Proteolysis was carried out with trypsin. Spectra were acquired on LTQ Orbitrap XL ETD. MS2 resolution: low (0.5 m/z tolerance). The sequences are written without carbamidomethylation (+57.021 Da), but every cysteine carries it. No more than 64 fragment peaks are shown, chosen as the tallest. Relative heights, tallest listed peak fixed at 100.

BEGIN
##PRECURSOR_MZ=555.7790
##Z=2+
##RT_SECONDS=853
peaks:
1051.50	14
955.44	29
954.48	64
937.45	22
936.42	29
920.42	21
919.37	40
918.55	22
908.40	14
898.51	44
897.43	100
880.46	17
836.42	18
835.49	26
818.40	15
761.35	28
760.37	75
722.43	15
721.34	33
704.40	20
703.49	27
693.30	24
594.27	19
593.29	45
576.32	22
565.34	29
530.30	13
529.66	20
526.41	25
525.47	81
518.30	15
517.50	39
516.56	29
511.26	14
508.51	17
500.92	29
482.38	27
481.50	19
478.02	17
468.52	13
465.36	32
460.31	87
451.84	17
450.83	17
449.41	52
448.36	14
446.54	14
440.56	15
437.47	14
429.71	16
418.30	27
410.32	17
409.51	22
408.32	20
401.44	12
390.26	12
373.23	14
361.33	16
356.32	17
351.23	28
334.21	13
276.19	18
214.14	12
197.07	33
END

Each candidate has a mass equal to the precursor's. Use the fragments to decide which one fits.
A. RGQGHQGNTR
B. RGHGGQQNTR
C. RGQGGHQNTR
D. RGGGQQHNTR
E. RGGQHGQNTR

Candidate B. Matches among the b and y ions: 14 for A, 20 for B, 16 for C, 13 for D and 16 for E.

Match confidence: firm
Interpreted peaks: 276.19 -> y2, 518.30 -> y4, 760.37 -> y7, 897.43 -> y8, 449.41 -> y8++, 954.48 -> y9, 214.14 -> b2, 351.23 -> b3, 408.32 -> b4, 465.36 -> b5, 593.29 -> b6, 721.34 -> b7, 835.49 -> b8, 936.42 -> b9, 373.23 -> y3-NH3, 880.46 -> y8-NH3, 197.07 -> b2-NH3, 334.21 -> b3-NH3, 576.32 -> b6-NH3, 818.40 -> b8-NH3, 565.34 -> a6, 390.26 -> y3 or b4-H2O, 703.49 -> y6 or b7-H2O, 594.27 -> b6 isotope, 722.43 -> b7 isotope, 761.35 -> y7 isotope, 898.51 -> y8 isotope, 955.44 -> y9 isotope